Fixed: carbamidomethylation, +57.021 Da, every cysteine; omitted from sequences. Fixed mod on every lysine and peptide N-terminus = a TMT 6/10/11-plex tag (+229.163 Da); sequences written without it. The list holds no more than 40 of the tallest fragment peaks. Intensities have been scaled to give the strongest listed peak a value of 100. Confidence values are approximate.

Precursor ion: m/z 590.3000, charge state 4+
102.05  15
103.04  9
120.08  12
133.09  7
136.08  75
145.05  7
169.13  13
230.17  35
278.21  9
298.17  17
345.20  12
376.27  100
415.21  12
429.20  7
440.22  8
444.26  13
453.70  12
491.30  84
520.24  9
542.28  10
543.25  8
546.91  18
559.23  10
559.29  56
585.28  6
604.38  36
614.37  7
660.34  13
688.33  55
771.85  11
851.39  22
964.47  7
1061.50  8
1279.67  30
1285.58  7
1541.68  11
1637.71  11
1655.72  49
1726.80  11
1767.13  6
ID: DVDEYIDPVIDNVLDK with a calcium ion in place of two protons (+37.947 Da) (unlocalised) (90%)
From protein: AAA+ ATPase domain-containing protein (NEMVEDRAFT_v1g245829, A7SK91) | Position in protein: 3316-3331 | Taxon: Nematostella vectensis
Explained peaks:
102.05	immonium E
136.08	immonium Y
230.17	intact tag
345.20	b1
376.27	y1
444.26	b2
491.30	y2
542.28	y7++
559.29	b3
604.38	y3
660.34	a4
688.33	b4
851.39	b5
964.47	b6
1061.50	b7-H2O
1279.67	y9
1541.68	b11
1637.71	b12-H2O
1655.72	b12

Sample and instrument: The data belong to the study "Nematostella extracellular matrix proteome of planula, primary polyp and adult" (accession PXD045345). This sample is of Nematostella vectensis origin. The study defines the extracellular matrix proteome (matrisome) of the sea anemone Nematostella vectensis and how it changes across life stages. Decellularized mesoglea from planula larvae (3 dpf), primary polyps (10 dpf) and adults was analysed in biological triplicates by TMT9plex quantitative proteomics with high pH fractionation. The proteins were cleaved with trypsin. What were the spectra measured on? Q Exactive.